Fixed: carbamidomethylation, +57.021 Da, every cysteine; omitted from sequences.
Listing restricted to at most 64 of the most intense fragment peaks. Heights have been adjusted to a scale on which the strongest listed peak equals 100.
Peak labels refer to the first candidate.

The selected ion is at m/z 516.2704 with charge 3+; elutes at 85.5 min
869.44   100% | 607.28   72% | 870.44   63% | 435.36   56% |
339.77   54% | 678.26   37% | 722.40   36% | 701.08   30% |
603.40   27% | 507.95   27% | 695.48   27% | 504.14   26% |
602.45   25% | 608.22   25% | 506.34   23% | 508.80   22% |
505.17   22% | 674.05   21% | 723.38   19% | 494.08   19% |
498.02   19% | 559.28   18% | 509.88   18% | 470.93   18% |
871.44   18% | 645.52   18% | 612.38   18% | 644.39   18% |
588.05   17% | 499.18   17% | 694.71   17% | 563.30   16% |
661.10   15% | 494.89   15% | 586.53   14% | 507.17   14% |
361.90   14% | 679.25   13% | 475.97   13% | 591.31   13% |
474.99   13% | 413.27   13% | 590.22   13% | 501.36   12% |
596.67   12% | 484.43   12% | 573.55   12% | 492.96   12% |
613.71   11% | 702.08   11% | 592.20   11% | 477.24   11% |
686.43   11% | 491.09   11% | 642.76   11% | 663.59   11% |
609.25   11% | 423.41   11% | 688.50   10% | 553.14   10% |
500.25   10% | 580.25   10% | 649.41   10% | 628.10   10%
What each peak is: 559.28 y4, 722.40 y5 +Y, 869.44 y6 +F, 435.36 y6(2+), 470.93 y7(2+) +A, 494.08 b4, 607.28 b5 +L, 678.26 b6 +A, 339.77 b6(2+), 413.27 b7(2+) +F, 644.39 b10(2+) +YWI, 701.08 b11(2+) +L, 590.22 b5-NH3, 608.22 b5 13C, 679.25 b6 13C, 723.38 y5 13C, 870.44 y6 13C
Likeliest peptide: SYENLAFYWILK
Confidence in the match: 90%
Calculated monoisotopic mass: 1545.7868 Da
Mass error: +1.7 ppm
Share of listed intensity explained: 46%
Backbone bonds with an ion: 7 of 11
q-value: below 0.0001
Observed mass: 1545.789 Da
Order not shown by the fragments: S1-N4, W9-I10

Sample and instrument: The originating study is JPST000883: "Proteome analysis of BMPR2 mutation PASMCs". Sample species: Mus musculus. Sample details: material: pulmonary artery smooth muscle cells; treatment: hypoxia. For digestion, trypsin was used. The peptides were measured on Orbitrap Fusion ETD. MS2 resolution: low (0.5 m/z tolerance).